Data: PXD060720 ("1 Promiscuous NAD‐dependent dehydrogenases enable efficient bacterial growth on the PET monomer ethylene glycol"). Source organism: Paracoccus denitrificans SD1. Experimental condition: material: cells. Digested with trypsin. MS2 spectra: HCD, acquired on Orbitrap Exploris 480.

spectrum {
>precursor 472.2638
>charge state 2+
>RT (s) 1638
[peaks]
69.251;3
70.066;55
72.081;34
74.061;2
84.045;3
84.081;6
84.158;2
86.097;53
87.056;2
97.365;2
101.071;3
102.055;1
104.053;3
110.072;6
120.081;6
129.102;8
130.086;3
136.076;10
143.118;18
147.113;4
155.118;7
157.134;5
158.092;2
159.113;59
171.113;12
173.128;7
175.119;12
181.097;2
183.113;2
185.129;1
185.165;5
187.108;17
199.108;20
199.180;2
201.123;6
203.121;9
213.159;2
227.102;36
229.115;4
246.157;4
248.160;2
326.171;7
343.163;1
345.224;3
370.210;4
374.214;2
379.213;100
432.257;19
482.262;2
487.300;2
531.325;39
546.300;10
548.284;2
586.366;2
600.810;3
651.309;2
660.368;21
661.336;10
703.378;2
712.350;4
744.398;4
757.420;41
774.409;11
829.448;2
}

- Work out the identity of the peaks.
  - imm P, 70.07
- imm V, 72.08
- imm E-18, 84.05
- imm E, 102.06
- int(VA-28), 143.12
- y1-17, 158.09
- a2, 159.11
- int(VA), 171.11
- y1, 175.12
- b2, 187.11
- int(PE-28), 199.11
- int(PE), 227.10
- y2, 246.16
- int(VPE), 326.17
- y3, 345.22
- y7-18^2+, 370.21
- y7^2+, 379.21
- y4, 432.26
- y5, 531.33
- y6, 660.37
- y7, 757.42

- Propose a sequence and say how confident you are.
  SVPEVSVAR (99%)

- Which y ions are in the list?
  y1, y2, y3, y4, y5, y6 and y7.

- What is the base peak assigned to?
  Ion: y7^2+. m/z: 379.213. Corresponds to the last 7 residues (PEVSVAR), charge 2+.

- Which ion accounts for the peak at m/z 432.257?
  For m/z 432.257, the assignment is y4: the last 4 residues (SVAR), charge 1+.

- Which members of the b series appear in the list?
  b2.